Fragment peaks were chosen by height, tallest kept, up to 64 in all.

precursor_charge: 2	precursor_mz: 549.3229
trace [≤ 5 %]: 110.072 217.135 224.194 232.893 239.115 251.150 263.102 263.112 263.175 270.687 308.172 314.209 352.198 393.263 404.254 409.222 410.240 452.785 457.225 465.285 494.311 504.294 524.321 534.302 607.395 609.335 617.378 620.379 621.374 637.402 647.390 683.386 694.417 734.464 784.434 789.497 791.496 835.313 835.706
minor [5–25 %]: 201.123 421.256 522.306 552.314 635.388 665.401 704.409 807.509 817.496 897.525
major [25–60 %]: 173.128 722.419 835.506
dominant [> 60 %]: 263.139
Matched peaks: 263.139 y2, 722.419 b7, 835.506 b8, 173.128 a2, 807.509 a8, 201.123 b2, 665.401 b6, 817.496 b8-H2O, 704.409 b7-H2O, 552.314 b5, 897.525 y8, 421.256 int HLGL, 352.198 int LTH, 534.302 b5-H2O, 637.402 a6, 409.222 int THLG, 784.434 y7, 524.321 a5, 110.072 imm(H), 308.172 int HLG, 465.285 int LLTH, 647.390 b6-H2O, 251.150 int HL, 683.386 y6, 239.115 int TH, 314.209 b3
Call: SLLTHLGLPF (0.99)
Precursor mass error: +2.9 ppm
Intensity explained: 79%
Bonds covered: 7 of 9
Protein's organism: Cellulophaga lytica
Specificity: one end was not made by the enzyme
Residues whose order the peaks leave open: S1-L2, P9-F10

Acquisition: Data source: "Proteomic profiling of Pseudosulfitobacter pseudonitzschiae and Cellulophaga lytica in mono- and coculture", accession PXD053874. The study covers Cellulophaga lytica and Pseudosulfitobacter pseudonitzschiae. Conditions of this sample: material: cells from agar colonies; medium: RMAR agar (1.2% agar). Cleavage enzyme: trypsin. Precursors were fragmented using HCD; instrument: Orbitrap Exploris 480.